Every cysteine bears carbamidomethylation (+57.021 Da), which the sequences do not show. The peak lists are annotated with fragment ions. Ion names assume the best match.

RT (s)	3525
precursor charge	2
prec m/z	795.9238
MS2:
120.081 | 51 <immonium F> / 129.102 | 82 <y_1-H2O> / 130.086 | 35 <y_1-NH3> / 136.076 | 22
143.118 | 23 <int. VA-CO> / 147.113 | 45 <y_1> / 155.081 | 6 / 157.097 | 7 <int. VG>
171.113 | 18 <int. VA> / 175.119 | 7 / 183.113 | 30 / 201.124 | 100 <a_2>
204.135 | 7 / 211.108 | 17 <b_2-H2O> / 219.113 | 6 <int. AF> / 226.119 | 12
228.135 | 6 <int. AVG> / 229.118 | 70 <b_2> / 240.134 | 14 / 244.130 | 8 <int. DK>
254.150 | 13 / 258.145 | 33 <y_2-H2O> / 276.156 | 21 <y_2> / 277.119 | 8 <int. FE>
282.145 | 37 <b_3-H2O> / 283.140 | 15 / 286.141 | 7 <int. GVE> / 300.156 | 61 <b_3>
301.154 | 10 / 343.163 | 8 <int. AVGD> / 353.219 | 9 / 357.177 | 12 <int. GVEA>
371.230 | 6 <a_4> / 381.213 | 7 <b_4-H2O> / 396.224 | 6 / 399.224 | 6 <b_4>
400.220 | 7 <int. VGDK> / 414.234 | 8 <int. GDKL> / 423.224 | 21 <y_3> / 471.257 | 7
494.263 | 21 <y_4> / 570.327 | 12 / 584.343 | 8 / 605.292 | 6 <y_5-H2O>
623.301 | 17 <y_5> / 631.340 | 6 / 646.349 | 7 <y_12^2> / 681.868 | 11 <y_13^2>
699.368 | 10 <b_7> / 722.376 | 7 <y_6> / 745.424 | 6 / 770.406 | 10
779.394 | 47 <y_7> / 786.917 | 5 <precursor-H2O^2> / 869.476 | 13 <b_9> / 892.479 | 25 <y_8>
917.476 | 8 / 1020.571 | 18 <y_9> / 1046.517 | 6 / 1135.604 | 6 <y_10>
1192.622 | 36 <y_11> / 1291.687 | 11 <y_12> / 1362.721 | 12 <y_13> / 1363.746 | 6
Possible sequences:
1. EVAVGDKLGVEAFEK: very high, 99%
PTMs: none; Monoisotopic mass: 1589.8301 Da; Explained intensity: 82%; Backbone bonds with an ion: 13 of 14; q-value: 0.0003; From protein: Large ribosomal subunit protein uL3 (rplC, Q73PN1); Residues: 87-101; Protein's organism: Treponema denticola; Neutral mass: 1589.833 Da; Order taken from the database: E1-V2

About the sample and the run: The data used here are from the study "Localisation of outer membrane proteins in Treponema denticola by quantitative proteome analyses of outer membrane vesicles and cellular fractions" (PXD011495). The analysed material came from Treponema denticola ATCC 35405. The sample: strain: ATCC 35405. Proteolysis: trypsin. MS instrument: Q Exactive | fragmentation: HCD.